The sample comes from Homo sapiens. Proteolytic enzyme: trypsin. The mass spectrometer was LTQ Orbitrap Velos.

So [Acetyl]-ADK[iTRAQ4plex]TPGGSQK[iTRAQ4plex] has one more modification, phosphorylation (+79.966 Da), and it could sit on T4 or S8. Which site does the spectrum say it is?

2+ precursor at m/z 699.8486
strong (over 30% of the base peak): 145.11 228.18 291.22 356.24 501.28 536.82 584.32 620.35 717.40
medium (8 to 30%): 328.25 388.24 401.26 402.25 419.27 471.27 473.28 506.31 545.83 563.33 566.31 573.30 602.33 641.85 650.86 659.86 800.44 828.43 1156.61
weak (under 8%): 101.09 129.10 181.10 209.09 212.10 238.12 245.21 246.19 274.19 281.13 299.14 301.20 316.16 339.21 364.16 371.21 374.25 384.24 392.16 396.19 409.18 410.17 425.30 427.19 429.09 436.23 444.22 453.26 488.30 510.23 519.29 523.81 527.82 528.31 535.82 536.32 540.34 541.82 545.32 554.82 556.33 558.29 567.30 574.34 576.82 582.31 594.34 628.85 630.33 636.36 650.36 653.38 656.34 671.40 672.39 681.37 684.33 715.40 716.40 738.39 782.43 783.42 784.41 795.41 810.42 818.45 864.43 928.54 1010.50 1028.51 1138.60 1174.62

Modification at T4 explains y4 at 563.33, y5 at 620.35 and y6 at 717.40; modification at S8 does not. The peptide is [Acetyl]-ADK[iTRAQ4plex]T[Phospho]PGGSQK[iTRAQ4plex]; the site is T4.

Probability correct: 99%
Annotation:
m/z 291.22: y1
m/z 419.27: y2
m/z 506.31: y3
m/z 563.33: y4
m/z 620.35: y5
m/z 717.40: y6
m/z 501.28: b3
m/z 274.19: y1-NH3
m/z 401.26: y2-H2O
m/z 402.25: y2-NH3
m/z 488.30: y3-H2O
m/z 545.32: y4-H2O
m/z 800.44: y7-H3PO4
m/z 536.82: y8-H3PO4++
m/z 594.34: y9-H3PO4++
m/z 584.32: b4-H3PO4
m/z 681.37: b5-H3PO4
m/z 738.39: b6-H3PO4
m/z 795.41: b7-H3PO4
m/z 1010.50: b9-H3PO4
m/z 473.28: a3
m/z 650.86: p-H3PO4++
m/z 212.10: int(PGG)
m/z 299.14: int(PGGS)
m/z 427.19: int(PGGSQ)
m/z 145.11: cleaved tag